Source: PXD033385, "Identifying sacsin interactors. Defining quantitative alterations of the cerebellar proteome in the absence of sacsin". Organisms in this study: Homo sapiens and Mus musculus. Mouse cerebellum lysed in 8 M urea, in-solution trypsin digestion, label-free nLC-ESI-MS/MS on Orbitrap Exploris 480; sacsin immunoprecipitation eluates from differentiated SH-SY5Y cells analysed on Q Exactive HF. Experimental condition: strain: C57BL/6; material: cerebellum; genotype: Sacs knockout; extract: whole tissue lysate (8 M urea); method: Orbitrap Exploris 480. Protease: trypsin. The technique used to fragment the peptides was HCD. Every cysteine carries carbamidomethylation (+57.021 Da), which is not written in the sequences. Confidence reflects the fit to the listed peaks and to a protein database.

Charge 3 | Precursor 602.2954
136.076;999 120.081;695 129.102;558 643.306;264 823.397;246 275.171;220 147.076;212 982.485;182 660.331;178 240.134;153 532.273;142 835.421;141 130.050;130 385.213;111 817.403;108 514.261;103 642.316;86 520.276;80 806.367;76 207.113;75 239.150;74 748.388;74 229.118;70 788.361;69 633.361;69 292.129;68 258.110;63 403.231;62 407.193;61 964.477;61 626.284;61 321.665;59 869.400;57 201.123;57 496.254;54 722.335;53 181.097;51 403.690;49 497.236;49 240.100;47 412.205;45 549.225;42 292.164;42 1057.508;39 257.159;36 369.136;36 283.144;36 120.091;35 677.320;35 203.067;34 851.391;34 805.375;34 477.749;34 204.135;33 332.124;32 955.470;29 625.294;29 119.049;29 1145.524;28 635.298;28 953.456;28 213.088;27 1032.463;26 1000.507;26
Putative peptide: YKDIIDSFYQEQKQ
How sure: 0.98
Mods: none | Share of listed intensity explained: 71% | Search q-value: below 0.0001 | Protein: Long-chain-fatty-acid--CoA ligase ACSBG1 (Acsbg1, Q99PU5) | Protein positions: 708-721 | Protein's organism: Mus musculus
What each peak is:
120.081 → F immonium
130.050 → y1-NH3
136.076 → Y immonium
147.076 → y1
201.123 → int DI-CO
203.067 → int DS
229.118 → int DI
240.100 → int QE-H2O
257.159 → y2-H2O
258.110 → int QE
275.171 → y2
292.129 → int YQ
292.164 → b2
321.665 → y5-H2O++
403.231 → y3
403.690 → y6-NH3++
407.193 → b3
412.205 → y6++
514.261 → y4-H2O
520.276 → b4
532.273 → y4
633.361 → b5
642.316 → y5-H2O
643.306 → y10++
660.331 → y5
748.388 → b6
805.375 → y6-H2O
806.367 → y6-NH3
817.403 → b7-H2O
823.397 → y6
835.421 → b7
964.477 → b8-H2O
982.485 → b8